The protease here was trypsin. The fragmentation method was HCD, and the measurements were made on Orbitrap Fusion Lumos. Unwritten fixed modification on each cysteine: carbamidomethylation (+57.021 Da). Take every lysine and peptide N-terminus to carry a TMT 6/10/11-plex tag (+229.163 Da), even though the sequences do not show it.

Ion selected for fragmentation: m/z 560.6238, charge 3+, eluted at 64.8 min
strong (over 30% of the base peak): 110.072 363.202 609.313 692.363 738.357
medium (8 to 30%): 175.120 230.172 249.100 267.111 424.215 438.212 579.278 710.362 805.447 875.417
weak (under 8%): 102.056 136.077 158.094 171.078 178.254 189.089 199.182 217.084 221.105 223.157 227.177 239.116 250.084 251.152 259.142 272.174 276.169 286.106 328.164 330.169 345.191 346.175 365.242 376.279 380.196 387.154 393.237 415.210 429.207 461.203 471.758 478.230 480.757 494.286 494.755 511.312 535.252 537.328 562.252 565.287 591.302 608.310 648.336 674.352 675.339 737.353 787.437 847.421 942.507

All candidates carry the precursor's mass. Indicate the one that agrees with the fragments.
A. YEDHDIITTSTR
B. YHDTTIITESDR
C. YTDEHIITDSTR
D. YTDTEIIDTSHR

C.

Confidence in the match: almost certain, 99%
Peaks accounted for: imm E 102.056, imm H 110.072, imm Y 136.077, y1-NH3 158.094, ST-H2O internal 171.078, y1 175.120, ST internal 189.089, II-CO internal 199.182, TD internal 217.084, HI-CO internal 223.157, II internal 227.177, intact tag 230.172, EH-CO internal 239.116, EH-H2O internal 249.100, HI internal 251.152, y2-NH3 259.142, EH internal 267.111, y2 276.169, ITD internal 330.169, y3-H2O 345.191, y3-NH3 346.175, y3 363.202, a1 365.242, EHI internal 380.196, b1 393.237, b5-H2O²⁺ 429.207, b5²⁺ 438.212, y4-NH3 461.203, y8²⁺ 471.758, y4 478.230, b2 494.286, b6²⁺ 494.755, y5-NH3 562.252, y5 579.278, b3-H2O 591.302, b3 609.313, y6-H2O 674.352, y6-NH3 675.339, y6 692.363, a4 710.362, b4 738.357, y7-H2O 787.437, y7 805.447, a5 847.421, b5 875.417, y8 942.507